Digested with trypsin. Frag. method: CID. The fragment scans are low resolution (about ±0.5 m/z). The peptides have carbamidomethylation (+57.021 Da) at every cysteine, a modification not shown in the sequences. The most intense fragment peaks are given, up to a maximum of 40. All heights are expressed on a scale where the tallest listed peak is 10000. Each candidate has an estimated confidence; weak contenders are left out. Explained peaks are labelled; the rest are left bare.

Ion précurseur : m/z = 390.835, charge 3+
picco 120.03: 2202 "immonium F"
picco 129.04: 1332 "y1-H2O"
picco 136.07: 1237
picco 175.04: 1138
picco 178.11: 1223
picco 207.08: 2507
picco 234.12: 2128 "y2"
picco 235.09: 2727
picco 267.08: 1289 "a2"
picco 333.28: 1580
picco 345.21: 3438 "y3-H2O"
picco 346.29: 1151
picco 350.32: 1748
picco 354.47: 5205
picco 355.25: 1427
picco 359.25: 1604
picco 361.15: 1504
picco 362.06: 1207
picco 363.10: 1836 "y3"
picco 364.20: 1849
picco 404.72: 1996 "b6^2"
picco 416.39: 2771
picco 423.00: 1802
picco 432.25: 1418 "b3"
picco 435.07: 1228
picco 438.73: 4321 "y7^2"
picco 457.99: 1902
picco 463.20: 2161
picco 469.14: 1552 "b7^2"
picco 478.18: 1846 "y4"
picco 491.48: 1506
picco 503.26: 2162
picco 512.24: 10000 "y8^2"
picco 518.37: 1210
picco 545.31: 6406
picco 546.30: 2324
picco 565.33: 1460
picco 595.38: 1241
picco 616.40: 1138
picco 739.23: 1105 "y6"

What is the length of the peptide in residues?
9 amino acid residues.

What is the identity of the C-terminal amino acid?
Residue: lysine (K).

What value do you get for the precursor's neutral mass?
Evaluating 3 × (m/z − 1.00728) gives 1169.483 Da.

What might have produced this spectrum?
FFHCTDESK
Chance of being right: 0.99